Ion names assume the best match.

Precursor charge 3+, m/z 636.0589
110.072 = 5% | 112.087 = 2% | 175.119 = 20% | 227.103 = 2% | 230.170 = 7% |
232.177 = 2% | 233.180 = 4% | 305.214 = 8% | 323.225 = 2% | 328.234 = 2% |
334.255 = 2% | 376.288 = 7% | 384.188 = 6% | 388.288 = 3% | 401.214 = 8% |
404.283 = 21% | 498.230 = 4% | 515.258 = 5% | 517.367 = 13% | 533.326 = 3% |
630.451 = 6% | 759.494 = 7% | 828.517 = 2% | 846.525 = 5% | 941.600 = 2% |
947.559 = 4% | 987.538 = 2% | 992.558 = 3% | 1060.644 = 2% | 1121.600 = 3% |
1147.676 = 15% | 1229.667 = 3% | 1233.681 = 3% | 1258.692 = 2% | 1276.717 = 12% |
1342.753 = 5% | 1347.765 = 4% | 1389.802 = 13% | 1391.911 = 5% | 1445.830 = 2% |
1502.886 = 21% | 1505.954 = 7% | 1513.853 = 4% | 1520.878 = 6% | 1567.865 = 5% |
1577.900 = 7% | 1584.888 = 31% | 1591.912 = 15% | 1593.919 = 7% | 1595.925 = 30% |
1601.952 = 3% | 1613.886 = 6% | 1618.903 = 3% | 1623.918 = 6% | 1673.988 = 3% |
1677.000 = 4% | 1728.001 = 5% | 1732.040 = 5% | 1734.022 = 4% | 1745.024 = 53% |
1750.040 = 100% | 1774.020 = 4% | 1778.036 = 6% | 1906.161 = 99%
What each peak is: y1 +R (175.119); y3 +PE (401.214); y4 +N (515.258); y5 +K(tmtpro) (947.559); y6 +I (1060.644); y7 +S (1147.676); y8 +E (1276.717); y9 +I (1389.802); y10 +I (1502.886); b1 +(tmtpro)-V (404.283); b2 +I (517.367); b3 +I (630.451); b4 +E (759.494); b5 +S (846.525); b7 +IK(tmtpro) (1391.911); b8 +N (1505.954); b10 +PE (1732.040); y3-NH3 (384.188); y4-NH3 (498.230); b5-H2O (828.517); b6-H2O (941.600); a1 (376.288); p (1906.161); imm R-NH3 (112.087); intact tag (305.214)
Proposed sequence: (tmtpro)-VIIESIK(tmtpro)NPER
Match probability: 99%
Also possible: none in contention
Elemental formula: C73[13C]14H150N18[15N]4O24
Calculated mass: 1905.1544 Da
Explained intensity: 45%
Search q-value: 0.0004
Protein: Pleckstrin homology domain-containing family A member 7 isoform X1 (PLEKHA7, A0A9F5N3U3)
Residues: 593-603
Measured neutral mass: 1905.155 Da
Residues the ladder does not order: P9-E10

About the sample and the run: The sample comes from Python bivittatus. Sample details: material: heart ventricle tissue; mixed: pooled feeding timepoints (TMT multiplex). Proteins were digested with trypsin. Instrument used: Q Exactive HF-X. Processing: isotope clusters collapsed and converted to charge 1; other peaks left as measured.